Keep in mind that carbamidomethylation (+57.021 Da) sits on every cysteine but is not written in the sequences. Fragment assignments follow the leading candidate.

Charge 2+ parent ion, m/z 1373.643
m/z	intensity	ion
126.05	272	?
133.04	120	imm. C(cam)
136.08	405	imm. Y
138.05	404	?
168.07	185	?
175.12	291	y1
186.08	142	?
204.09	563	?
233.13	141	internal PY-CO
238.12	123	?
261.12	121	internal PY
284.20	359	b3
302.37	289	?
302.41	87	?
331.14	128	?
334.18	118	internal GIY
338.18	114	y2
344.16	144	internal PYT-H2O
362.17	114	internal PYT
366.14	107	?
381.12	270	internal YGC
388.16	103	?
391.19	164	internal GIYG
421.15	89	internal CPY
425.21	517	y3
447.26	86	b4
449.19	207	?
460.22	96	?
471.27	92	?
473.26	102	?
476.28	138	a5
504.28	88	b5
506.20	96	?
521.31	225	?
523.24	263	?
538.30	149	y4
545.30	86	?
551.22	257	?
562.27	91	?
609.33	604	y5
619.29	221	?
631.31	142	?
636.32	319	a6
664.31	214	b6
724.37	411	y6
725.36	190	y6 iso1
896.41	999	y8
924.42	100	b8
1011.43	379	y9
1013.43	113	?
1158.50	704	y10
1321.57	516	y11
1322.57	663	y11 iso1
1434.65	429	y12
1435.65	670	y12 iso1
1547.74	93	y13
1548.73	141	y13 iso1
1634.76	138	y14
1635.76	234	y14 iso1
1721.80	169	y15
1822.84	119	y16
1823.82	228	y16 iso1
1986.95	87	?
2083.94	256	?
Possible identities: {"LGIYGCPYTSSILYFDGDDAISYR": "near certain"}
Formula: C125H180N28O40S
Calculated mass: 2745.2632 Da
Intensity explained: 69%
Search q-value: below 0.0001
Protein: Contactin-associated protein 1 (Cntnap1, O54991)
Species: Mus musculus
Measured neutral mass: 2745.271 Da

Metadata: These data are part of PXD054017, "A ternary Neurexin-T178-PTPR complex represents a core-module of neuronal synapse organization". The study's record names Mus musculus and Rattus norvegicus. The sample: material: brain membrane fraction; treatment: none (input membranes); method: Q Exactive HF-X, HCD top25. Digestion: trypsin. Fragmentation mode: HCD.